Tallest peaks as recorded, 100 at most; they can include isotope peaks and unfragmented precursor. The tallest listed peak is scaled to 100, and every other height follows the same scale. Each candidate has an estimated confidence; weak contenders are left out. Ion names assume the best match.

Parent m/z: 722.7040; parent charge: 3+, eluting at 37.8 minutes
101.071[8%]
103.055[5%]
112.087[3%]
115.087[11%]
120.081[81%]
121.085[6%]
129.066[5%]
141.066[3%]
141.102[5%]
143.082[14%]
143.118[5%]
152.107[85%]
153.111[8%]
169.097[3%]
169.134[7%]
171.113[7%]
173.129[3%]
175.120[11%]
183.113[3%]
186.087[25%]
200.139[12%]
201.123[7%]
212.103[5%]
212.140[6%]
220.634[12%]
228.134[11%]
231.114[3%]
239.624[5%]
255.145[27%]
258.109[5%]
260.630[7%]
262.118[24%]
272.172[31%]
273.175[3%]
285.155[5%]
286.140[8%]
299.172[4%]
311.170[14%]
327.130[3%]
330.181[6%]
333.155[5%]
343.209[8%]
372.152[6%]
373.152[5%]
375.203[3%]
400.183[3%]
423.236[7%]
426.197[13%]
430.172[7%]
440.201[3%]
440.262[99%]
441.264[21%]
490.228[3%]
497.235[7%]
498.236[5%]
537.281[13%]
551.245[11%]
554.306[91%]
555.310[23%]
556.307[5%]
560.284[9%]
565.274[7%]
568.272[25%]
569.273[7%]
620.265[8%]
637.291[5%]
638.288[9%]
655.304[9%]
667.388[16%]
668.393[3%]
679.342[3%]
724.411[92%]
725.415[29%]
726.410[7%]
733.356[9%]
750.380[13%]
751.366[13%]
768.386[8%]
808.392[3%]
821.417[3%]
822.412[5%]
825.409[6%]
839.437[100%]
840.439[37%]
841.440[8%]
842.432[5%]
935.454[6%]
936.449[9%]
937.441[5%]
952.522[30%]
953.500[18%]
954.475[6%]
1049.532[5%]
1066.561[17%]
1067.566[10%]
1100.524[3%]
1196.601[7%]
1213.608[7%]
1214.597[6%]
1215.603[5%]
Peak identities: 101.071 = immonium Q, 112.087 = immonium R-NH3, 115.087 = a(2), 120.081 = immonium F, 121.085 = immonium F iso1, 141.102 = internal PA-CO, 143.082 = b(2), 143.118 = internal LG-CO, 169.097 = internal PA, 171.113 = internal LG, 173.129 = internal SL-CO, 175.120 = y(1), 183.113 = internal SL-H2O, 186.087 = internal GQ, 200.139 = internal NL-CO, 201.123 = internal SL, 212.103 = internal NP, 220.634 = y(4) 2+, 228.134 = internal NL, 255.145 = y(2)-NH3, 258.109 = b(3), 262.118 = internal FN, 272.172 = y(2), 273.175 = y(2) iso1, 285.155 = internal GIN, 286.140 = internal LDG, 299.172 = internal LGQ, 311.170 = internal NK(cr), 333.155 = internal GQF, 343.209 = y(3), 372.152 = b(4), 375.203 = internal FNL, 400.183 = internal NLDG, 423.236 = y(4)-NH3, 426.197 = internal DNK(cr), 440.262 = y(4), 441.264 = y(4) iso1, 490.228 = internal FNLD, 497.235 = internal ADNK(cr), 498.236 = internal ADNK(cr) iso1, 537.281 = y(5)-NH3, 551.245 = b(5)-NH3, 554.306 = y(5), 555.310 = y(5) iso1, 568.272 = b(5), 569.273 = b(5) iso1, 637.291 = b(6)-H2O, 655.304 = b(6), 667.388 = y(6), 668.393 = y(6) iso1, 724.411 = y(7), 725.415 = y(7) iso1, 750.380 = b(7)-H2O, 751.366 = b(7)-NH3, 768.386 = b(7), 808.392 = b(8)-NH3, 821.417 = y(8)-H2O, 822.412 = y(8)-NH3, 825.409 = b(8), 839.437 = y(8), 840.439 = y(8) iso1, 841.440 = y(8) iso2, 935.454 = b(9)-H2O, 936.449 = b(9)-NH3, 952.522 = y(9), 1049.532 = y(10)-NH3, 1066.561 = y(10), 1067.566 = y(10) iso1, 1196.601 = y(11)-NH3
Leading candidate: AADNK(cr)SLGQFNLDGINPAPR, 0.99
Modifications: crotonylation on K5; Chemical formula: C94H148N28O31; Calculated monoisotopic mass: 2165.0865 Da; Intensity explained: 81%; Backbone bonds with an ion: 17 of 19; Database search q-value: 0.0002; From protein: Chaperone protein DnaK (dnaK, P0A6Z0); Position in protein: 448-467; Species: Escherichia coli; Residues the ladder does not order: Q9-F10

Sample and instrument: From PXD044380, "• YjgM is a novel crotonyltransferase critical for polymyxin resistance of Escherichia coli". The sample derives from Escherichia coli. For digestion, trypsin was used. Instrument and fragmentation method: Q Exactive, HCD.